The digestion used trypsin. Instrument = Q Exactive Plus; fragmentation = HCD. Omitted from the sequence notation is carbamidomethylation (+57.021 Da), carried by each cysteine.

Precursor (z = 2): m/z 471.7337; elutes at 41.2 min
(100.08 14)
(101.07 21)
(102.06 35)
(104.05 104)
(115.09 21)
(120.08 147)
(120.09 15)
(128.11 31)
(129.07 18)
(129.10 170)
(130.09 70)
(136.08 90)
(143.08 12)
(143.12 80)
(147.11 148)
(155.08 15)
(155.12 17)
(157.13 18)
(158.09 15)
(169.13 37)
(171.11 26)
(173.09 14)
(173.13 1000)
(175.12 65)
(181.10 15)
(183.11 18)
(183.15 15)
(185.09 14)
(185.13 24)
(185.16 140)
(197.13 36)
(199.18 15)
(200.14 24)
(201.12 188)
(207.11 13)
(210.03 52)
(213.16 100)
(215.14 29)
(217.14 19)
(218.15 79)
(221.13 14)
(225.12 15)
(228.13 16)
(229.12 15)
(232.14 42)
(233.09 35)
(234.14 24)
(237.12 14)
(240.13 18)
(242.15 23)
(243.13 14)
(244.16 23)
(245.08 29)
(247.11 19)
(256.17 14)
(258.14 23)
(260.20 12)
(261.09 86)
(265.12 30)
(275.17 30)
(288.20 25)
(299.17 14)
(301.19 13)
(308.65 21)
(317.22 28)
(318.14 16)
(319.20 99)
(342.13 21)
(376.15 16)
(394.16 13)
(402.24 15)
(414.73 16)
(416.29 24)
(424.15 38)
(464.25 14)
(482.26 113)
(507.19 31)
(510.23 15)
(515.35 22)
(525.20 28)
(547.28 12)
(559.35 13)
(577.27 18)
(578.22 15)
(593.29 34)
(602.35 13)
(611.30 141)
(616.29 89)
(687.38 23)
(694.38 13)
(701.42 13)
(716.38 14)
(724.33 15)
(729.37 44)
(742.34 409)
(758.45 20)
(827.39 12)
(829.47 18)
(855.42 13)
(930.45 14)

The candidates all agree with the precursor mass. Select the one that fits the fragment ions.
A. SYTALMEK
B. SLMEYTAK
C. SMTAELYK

B, sequence SLMEYTAK.

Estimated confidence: firm, 99%
Marked peaks:
147.11  y1
218.15  y2
319.20  y3
482.26  y4
611.30  y5
742.34  y6
855.42  y7
201.12  b2
129.10  y1-H2O
130.09  y1-NH3
200.14  y2-H2O
301.19  y3-H2O
464.25  y4-H2O
593.29  y5-H2O
724.33  y6-H2O
183.11  b2-H2O
173.13  a2
155.08  internal TA-H2O
173.09  internal TA
233.09  internal ME-CO
237.12  internal YT-CO
247.11  internal YT-H2O
261.09  internal ME
265.12  internal YT
424.15  internal MEY
525.20  internal MEYT
102.06  imm. E
104.05  imm. M
136.08  imm. Y